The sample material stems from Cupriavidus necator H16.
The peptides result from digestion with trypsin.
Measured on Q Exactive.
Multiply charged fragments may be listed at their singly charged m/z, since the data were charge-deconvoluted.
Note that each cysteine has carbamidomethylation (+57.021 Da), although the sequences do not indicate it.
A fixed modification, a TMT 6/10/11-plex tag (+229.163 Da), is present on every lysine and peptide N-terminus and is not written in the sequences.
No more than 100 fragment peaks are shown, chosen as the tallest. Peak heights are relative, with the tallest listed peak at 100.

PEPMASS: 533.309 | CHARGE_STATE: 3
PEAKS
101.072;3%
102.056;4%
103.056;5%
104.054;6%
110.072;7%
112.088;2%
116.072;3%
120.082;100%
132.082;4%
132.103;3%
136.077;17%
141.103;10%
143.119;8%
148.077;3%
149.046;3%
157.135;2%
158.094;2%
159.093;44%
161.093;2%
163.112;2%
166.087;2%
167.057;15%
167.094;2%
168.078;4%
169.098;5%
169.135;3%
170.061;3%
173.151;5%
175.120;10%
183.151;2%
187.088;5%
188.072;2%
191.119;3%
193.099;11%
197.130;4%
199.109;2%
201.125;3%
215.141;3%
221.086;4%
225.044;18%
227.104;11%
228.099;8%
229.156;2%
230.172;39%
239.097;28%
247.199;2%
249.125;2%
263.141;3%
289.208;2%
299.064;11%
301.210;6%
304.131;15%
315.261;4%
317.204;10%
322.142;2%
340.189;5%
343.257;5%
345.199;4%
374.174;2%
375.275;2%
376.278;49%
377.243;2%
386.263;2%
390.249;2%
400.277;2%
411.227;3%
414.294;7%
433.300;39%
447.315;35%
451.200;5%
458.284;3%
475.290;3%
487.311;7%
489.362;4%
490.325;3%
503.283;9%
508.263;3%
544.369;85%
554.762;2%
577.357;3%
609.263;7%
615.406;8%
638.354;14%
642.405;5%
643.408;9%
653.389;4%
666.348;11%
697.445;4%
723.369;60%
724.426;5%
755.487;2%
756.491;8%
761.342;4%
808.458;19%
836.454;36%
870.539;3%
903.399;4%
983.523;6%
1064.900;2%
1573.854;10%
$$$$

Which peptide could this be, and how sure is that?
1) SWYGLFAPAK 0.99

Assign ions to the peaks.
mz,ion
120.082,imm F
136.077,imm Y
141.103,int AP-CO
159.093,imm W
169.098,int AP
230.172,intact tag
289.208,a1
317.204,b1
376.278,y1
447.315,y2
458.284,y7-NH3 2+
475.290,a2
503.283,b2
544.369,y3
615.406,y4
638.354,a3
666.348,b3
723.369,b4
808.458,a5
836.454,b5
983.523,b6

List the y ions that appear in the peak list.
y1, y2, y3 and y4.

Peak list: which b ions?
b1, b2, b3, b4, b5 and b6.